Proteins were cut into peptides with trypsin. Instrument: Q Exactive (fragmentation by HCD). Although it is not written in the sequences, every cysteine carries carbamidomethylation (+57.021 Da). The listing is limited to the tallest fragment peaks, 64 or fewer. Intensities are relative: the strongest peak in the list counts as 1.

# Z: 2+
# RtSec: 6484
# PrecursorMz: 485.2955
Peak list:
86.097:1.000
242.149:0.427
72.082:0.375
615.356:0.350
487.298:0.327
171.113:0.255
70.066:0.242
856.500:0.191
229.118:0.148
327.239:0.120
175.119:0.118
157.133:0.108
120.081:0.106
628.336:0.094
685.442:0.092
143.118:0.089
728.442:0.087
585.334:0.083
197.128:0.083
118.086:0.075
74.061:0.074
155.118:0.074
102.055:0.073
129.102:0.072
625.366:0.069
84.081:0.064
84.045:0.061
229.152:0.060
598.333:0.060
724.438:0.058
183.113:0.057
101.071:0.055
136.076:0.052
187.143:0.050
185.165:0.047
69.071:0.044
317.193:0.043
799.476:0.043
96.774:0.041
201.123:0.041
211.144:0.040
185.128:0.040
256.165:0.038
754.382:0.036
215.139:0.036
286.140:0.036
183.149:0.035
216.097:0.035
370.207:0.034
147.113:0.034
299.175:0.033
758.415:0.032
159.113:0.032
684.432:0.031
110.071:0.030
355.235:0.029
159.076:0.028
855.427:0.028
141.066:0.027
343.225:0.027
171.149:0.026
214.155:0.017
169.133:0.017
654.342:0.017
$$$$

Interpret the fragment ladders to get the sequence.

The 2+ precursor at m/z 485.2955 corresponds to a neutral mass of 968.576 Da.

Stepping through the y ions from the C-terminus, beginning from water plus a proton (19.018):
y1 175.119: +156.101 = R
y3 317.193: +142.074 = perhaps A + A
y5 487.298: +170.105 = a gap that may be A + V, or G + L/I (this step gives no order)
y6 615.356: +128.058 = Q
y7 728.442: +113.086 = L/I
y8 799.476: +71.034 = A
y9 856.500: +57.024 = G
Beyond the last y ion, up to the whole peptide (MH+): 113.08 = L/I

From a start of one proton (1.007), the b ions read from the N-terminal end:
b2 171.113: +170.106 = a gap that may be A + V, or G + L/I (this step gives no order)
b3 242.149: +71.036 = A
b4 355.235: +113.086 = L/I
b? 724.438: +369.203 = a gap of unknown composition
What remains between the final b ion and the whole peptide (MH+, less water)? 227.14 = a gap that may be A + R, or L/I + N, or Q + V (this step gives no order)

Across the two ladders, b 724.438 to the complement of y 317.193: 71.04 = A
Across the two ladders, b 724.438 to the complement of y 175.119: 71.03 = A

Putting the steps together: LGALQ[gap 170.105]AAR. This is not a full sequence. Each L may be isoleucine.

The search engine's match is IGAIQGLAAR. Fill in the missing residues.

GL accounts for the 170.105 gap (calc. 170.106).
Its calculated mass is 968.577 Da, and the precursor gives 968.576.

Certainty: confident
Peak assignments: {"175.119": "y1", "317.193": "y3", "487.298": "y5", "615.356": "y6", "728.442": "y7", "799.476": "y8", "856.500": "y9", "171.113": "b2", "242.149": "b3", "355.235": "b4", "724.438": "b8", "598.333": "y6-NH3", "143.118": "a2", "214.155": "a3", "327.239": "a4", "157.133": "int(AI-CO)", "185.128": "int(AI)", "256.165": "int(LAA)", "370.207": "int(GAIQ)", "84.045": "imm Q-NH3", "86.097": "imm L/I", "101.071": "imm Q"}